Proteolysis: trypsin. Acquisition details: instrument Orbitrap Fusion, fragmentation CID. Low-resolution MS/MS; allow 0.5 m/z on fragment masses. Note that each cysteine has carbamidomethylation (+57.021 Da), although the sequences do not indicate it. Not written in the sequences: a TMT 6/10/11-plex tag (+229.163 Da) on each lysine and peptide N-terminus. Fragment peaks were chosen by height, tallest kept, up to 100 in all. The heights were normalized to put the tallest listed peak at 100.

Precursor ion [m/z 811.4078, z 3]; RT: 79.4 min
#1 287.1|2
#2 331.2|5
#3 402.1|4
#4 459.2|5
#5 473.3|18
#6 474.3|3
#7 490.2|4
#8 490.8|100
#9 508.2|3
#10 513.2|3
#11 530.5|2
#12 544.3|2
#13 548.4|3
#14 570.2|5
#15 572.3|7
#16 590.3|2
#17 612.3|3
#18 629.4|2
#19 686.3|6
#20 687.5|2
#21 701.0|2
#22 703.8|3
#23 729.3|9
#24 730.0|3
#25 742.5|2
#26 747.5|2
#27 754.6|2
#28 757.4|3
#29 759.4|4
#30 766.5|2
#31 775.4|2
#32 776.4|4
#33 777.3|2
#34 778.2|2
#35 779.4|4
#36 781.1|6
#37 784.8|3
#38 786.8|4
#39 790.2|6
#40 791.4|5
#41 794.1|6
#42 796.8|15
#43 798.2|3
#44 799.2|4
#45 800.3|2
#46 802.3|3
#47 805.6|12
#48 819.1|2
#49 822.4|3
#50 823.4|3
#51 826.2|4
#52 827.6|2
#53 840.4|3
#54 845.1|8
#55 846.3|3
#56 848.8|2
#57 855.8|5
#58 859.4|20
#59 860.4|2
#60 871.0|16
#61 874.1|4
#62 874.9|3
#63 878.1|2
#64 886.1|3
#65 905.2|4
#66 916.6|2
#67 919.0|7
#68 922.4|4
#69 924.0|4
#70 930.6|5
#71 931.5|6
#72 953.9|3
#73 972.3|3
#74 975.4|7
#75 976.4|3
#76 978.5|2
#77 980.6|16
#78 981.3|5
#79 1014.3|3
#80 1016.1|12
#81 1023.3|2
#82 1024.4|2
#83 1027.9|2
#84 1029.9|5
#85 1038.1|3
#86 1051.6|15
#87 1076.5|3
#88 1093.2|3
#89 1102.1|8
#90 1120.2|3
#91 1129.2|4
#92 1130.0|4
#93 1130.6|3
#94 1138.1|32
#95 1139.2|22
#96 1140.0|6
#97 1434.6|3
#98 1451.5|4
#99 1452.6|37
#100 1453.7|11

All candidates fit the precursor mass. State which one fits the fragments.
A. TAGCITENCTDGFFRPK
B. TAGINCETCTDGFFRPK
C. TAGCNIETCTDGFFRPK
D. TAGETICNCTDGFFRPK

Choice B, TAGINCETCTDGFFRPK.

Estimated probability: 0.99
Labelled peaks: 331.2 -> b1 | 402.1 -> b2 | 459.2 -> b3 | 473.3 -> y2 | 474.3 -> y2 iso1 | 490.8 -> y6^2 | 572.3 -> b4 | 629.4 -> y3 | 686.3 -> b5 | 687.5 -> b5 iso1 | 729.3 -> y10^2 | 759.4 -> y4-NH3 | 776.4 -> y4 | 777.3 -> y4 iso1 | 805.6 -> prec-H2O^3 | 975.4 -> b7 | 976.4 -> b7 iso1 | 980.6 -> y6 | 1016.1 -> y15^2 | 1051.6 -> y16^2 | 1076.5 -> b8 | 1434.6 -> b11-H2O | 1452.6 -> b11 | 1453.7 -> b11 iso1